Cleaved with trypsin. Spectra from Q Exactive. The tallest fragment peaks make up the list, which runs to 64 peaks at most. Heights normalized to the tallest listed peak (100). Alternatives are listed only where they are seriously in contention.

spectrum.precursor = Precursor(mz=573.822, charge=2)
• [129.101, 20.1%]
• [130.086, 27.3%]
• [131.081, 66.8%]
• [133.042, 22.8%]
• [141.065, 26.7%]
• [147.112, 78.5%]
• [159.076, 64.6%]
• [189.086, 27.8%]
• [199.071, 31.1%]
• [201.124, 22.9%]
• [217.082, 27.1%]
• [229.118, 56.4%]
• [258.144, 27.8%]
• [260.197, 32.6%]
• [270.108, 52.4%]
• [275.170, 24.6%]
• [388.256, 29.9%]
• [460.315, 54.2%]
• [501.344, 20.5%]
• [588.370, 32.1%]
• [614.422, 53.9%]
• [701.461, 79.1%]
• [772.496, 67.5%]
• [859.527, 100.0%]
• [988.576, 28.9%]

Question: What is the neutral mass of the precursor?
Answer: Take the m/z, subtract 1.00728, multiply what remains by 2, and you get 1145.629 Da.

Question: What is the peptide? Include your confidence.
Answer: {"ASESALQTVIK": "99%"}

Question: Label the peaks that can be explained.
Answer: [(859.53, "y(8)"), (701.46, "y(6)"), (147.11, "y(1)"), (772.50, "y(7)"), (131.08, "a(2)"), (159.08, "b(2)"), (460.32, "y(4)"), (270.11, "b(3)-H2O"), (260.20, "y(2)"), (588.37, "y(5)"), (199.07, "internal SE-H2O"), (988.58, "y(9)"), (189.09, "internal SE-CO"), (130.09, "y(1)-NH3"), (217.08, "internal SE"), (141.07, "b(2)-H2O"), (201.12, "internal TV"), (129.10, "y(1)-H2O")]

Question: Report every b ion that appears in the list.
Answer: b2.

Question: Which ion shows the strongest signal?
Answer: The peak at m/z 859.527 is y(8): the last 8 residues (SALQTVIK), charge 1+.